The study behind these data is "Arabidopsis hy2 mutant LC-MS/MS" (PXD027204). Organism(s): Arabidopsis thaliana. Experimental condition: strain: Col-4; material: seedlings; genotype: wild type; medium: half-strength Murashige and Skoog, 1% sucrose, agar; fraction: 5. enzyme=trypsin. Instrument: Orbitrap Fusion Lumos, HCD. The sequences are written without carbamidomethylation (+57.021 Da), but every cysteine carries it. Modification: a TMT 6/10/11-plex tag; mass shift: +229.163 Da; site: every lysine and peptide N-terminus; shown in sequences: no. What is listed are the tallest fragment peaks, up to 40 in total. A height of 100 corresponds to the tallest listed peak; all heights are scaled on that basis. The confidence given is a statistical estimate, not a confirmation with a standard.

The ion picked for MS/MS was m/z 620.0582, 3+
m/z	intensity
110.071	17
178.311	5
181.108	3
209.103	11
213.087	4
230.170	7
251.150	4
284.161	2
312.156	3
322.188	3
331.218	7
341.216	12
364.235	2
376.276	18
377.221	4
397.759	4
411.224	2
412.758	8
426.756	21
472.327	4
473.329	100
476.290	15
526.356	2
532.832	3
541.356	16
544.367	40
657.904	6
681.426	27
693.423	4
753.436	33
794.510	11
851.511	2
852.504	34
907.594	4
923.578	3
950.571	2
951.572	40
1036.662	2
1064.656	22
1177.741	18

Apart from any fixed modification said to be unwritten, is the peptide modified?
No modification to report.

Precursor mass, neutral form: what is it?
First m/z − 1.00728, then × 3: 1857.153 Da.

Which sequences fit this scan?
* TPLPDVVIIHAPK | very high, 99%

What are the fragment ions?
immonium H 110.071, int(HA-CO) 181.108, int(HA) 209.103, int(PD) 213.087, whole tag 230.170, int(IH) 251.150, int(PDV) 312.156, int(IHA) 322.188, b1 331.218, y4^2 341.216, int(IIH) 364.235, y1 376.276, y5^2 397.759, int(PDVV) 411.224, y2 473.329, y3-H2O 526.356, b3 541.356, y3 544.367, b10^2 657.904, y4 681.426, b11^2 693.423, b5 753.436, y5 794.510, b6 852.504, y6 907.594, a7 923.578, b7 951.572, a8 1036.662, b8 1064.656, b9 1177.741

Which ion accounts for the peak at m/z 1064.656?
m/z 1064.656 represents b8, namely the first 8 residues (TPLPDVVI), charge 1+.